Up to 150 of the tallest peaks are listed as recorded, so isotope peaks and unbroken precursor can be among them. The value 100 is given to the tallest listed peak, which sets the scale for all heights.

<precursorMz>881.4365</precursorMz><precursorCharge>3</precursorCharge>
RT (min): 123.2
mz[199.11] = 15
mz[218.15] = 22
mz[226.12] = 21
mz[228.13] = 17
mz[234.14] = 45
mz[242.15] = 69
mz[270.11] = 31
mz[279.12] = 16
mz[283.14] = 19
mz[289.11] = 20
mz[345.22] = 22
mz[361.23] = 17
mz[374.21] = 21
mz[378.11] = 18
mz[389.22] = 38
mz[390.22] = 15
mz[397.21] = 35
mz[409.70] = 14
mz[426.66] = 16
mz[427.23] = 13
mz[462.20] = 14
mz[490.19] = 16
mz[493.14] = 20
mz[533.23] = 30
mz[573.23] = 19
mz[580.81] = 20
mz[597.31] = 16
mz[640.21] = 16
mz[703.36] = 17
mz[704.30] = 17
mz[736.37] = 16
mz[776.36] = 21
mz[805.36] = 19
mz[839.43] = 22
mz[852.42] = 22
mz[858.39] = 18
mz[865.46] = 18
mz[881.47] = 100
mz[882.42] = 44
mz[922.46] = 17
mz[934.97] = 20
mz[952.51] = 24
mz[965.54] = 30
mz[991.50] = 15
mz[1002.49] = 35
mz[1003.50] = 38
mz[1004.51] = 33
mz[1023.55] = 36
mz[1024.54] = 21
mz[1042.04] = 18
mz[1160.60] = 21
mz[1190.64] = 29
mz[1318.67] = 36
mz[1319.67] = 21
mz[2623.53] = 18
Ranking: {"APGDGYTLFMGTIGTHAINQSLYSK": 0.90}
PTMs: none | Formula: C118H180N30O37S | Error: +1.1 ppm | Share of listed intensity explained: 28% | Cleavages seen: 8 of 24 | Source protein: Extra-cytoplasmic Solute Receptor (bug, Q1LH33) | Protein positions: 93-117 | Protein's organism: Cupriavidus metallidurans | Observed mass: 2641.288 Da | Residues the ladder does not order: A1-G3, D4-I13, G14-T15, N19-L22, S24-K25
Fragment ions:
234.14 → y2
1023.55 → y9
1318.67 → y12
397.21 → y3
270.11 → int. PGD
952.51 → y8
852.42 → y16-NH3++
839.43 → y7
226.12 → b3
1319.67 → y12 isotope
1160.60 → y10
580.81 → y10++
490.19 → int. PGDGY
199.11 → y3++
427.23 → int. AINQ

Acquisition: The analysed material came from Cupriavidus metallidurans CH34. Sample conditions: medium: Tris-buffered mineral salt medium with sodium gluconate. Proteolysis was carried out with trypsin. MS2 spectra: HCD, acquired on Orbitrap Exploris 480.